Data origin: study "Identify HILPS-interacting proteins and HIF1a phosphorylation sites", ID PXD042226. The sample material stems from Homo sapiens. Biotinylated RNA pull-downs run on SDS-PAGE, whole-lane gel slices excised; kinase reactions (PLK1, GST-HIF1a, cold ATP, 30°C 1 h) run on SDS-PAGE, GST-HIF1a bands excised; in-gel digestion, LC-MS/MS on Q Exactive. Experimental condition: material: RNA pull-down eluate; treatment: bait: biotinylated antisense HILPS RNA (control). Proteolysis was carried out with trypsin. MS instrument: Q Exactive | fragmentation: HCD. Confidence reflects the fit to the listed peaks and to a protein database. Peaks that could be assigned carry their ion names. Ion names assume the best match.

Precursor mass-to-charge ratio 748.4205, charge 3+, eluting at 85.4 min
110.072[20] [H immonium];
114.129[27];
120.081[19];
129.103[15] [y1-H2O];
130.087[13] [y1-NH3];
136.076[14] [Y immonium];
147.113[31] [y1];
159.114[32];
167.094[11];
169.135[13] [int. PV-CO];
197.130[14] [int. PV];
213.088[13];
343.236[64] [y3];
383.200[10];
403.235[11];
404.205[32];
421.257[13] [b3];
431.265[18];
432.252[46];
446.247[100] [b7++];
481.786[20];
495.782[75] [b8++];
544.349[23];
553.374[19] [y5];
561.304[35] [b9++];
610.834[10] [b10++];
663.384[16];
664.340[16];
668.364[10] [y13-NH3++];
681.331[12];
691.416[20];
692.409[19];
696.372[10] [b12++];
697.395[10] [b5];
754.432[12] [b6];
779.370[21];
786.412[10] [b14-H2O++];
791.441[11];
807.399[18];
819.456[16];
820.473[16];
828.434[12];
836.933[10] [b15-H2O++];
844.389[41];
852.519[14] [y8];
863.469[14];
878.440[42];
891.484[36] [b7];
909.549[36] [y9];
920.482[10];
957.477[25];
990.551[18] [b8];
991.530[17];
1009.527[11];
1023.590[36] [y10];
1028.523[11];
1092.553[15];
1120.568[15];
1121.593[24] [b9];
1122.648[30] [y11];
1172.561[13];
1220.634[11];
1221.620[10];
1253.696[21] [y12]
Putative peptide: LLH[Carbamidomethyl]YLGHVMVNGPTTPIPVK
Certainty: 65%
Other candidates: [Carbamidomethyl]-LLHYLGHVMVNGPTTPIPVK (confidence 5%); another sequence or form (confidence 30%)
The doubt is over which residue is modified.
Precursor neutral mass: 2242.240 Da